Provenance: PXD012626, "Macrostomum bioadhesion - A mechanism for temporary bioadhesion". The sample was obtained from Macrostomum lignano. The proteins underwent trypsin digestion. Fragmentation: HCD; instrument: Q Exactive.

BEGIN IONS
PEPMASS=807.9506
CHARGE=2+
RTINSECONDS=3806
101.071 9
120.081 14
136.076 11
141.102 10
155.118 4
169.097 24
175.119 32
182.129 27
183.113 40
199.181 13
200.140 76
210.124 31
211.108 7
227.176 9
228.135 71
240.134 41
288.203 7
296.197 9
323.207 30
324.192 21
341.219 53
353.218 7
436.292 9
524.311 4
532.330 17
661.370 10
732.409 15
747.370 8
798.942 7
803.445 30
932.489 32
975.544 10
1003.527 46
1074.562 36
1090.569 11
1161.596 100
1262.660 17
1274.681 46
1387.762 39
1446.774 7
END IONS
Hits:
  QVLLSAAEAAEMILR [secure, 99%]
Modified residues: none | Formula: C70H123N19O22S | Monoisotopic mass: 1613.8811 Da | Mass error: +3.4 ppm | Matched intensity: 76% | Order not fixed by the main ion series: Q1-V2, M12-I13
Peak identities: 1161.596: y11+, 200.140: a2+, 228.135: b2+, 341.219: b3+, 1274.681: y12+, 1003.527: y9+, 1387.762: y13+, 1074.562: y10+, 932.489: y8+, 175.119: y1+, 210.124: b2-H2O+, 323.207: b3-H2O+, 803.445: y7+, 324.192: b3-NH3+, 532.330: y4+, 732.409: y6+, 199.181: int(LL-CO), 661.370: y5+, 227.176: int(LL), 101.071: a1+, 436.292: b4-H2O+, 798.942: p-H2O++, 288.203: y2+, 211.108: b2-NH3+, 524.311: b5-NH3+